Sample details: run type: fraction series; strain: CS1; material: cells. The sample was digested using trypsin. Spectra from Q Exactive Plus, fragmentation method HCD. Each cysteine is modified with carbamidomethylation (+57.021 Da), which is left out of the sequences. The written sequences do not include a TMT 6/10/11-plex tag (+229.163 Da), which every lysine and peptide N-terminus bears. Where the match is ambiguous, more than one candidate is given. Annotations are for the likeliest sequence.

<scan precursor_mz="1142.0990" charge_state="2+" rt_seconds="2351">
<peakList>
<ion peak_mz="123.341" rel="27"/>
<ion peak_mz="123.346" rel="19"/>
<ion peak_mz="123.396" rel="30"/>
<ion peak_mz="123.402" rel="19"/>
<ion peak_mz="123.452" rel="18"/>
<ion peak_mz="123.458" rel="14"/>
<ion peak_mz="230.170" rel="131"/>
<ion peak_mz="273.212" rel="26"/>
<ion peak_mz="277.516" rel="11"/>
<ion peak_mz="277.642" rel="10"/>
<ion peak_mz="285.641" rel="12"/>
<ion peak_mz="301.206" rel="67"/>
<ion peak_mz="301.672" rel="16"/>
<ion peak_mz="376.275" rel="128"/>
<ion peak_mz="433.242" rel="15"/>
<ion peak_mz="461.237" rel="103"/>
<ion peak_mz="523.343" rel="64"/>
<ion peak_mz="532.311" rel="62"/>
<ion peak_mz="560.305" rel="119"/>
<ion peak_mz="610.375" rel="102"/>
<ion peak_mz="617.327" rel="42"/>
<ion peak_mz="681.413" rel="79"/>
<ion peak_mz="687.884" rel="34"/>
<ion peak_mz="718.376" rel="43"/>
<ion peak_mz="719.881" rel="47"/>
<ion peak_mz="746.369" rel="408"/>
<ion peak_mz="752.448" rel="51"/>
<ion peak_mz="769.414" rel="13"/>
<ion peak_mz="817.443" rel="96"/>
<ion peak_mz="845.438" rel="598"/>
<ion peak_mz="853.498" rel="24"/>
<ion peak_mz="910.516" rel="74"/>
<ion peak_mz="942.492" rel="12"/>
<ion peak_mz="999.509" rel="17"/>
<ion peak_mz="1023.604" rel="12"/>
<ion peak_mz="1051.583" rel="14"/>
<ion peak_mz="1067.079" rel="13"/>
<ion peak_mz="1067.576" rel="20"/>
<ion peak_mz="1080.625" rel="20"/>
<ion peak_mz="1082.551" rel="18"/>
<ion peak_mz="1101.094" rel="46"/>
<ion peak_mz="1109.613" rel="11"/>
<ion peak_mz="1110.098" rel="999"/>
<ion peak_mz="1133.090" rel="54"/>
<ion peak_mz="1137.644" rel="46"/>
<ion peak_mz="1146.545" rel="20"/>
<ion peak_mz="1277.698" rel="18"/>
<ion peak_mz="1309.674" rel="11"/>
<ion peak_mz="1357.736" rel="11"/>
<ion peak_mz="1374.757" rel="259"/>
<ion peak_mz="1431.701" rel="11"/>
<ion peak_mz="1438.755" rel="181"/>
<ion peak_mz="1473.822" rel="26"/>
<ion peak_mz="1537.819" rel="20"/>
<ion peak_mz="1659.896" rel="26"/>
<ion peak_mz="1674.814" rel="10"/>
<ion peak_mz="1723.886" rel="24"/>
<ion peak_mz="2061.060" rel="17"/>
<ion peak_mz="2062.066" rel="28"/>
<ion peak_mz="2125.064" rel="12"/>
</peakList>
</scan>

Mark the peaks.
{"y1": 376.275, "y2": 523.343, "y3": 610.375, "y4": 681.413, "y5": 752.448, "y6": 853.498, "y7": 910.516, "y8": 1023.604, "y9": 1080.625, "y10": 1137.644, "y13": 1438.755, "y13(2+)": 719.881, "y14": 1537.819, "y14(2+)": 769.414, "y16": 1723.886, "b1": 301.206, "b2": 461.237, "b3": 560.305, "b4": 617.327, "b5": 746.369, "b6": 845.438, "b7": 942.492, "b8": 999.509, "b9": 1146.545, "y12-64": 1277.698, "y13-64": 1374.757, "y13-64(2+)": 687.884, "y14-64": 1473.822, "y16-64": 1659.896, "b9-64": 1082.551, "b12-64": 1309.674, "a1": 273.212, "a2": 433.242, "a3": 532.311, "a5": 718.376, "a6": 817.443, "precursor-64(2+)": 1110.098, "precursor-18(2+)": 1133.090, "tag ion": 230.170}

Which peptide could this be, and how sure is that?
ACVGEVPGM(+15.99)GGLGTAASFK
Chance of being right: 99%

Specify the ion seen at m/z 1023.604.
At m/z 1023.604: y8, corresponding to the last 8 residues (LGTAASFK), charge 1+.

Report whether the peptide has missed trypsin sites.
Missed sites: 0.

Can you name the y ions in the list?
y1, y2, y3, y4, y5, y6, y7, y8, y9, y10, y13, y14 and y16.